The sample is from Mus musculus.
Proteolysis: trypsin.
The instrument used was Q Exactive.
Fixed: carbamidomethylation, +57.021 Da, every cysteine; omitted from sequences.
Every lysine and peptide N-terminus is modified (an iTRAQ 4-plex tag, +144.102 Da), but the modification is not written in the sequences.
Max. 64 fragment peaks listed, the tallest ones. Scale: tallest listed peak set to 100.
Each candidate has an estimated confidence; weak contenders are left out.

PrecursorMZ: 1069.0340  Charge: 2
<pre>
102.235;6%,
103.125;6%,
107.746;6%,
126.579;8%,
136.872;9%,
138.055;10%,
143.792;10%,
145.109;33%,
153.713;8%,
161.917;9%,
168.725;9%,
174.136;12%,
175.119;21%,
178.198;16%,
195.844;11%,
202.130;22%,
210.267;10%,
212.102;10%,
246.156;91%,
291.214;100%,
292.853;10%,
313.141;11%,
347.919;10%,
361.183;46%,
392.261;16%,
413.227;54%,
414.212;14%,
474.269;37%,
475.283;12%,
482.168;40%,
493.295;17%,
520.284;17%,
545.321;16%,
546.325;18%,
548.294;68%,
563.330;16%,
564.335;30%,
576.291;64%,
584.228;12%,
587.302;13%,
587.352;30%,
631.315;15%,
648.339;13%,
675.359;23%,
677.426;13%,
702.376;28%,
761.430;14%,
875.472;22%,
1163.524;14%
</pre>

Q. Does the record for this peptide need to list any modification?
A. No, nothing to report.

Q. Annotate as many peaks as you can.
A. 145.109 (whole tag) | 174.136 (a1+) | 202.130 (b1+) | 291.214 (y1+) | 413.227 (b3+) | 520.284 (y3+) | 548.294 (a4+) | 576.291 (b4+) | 631.315 (y4-NH3+) | 648.339 (y4+) | 675.359 (b5+) | 761.430 (y5+) | 875.472 (y6+) | 1163.524 (b9+)

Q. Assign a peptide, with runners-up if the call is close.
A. GPNYVCAQEVNLQNDK (confidence 99%)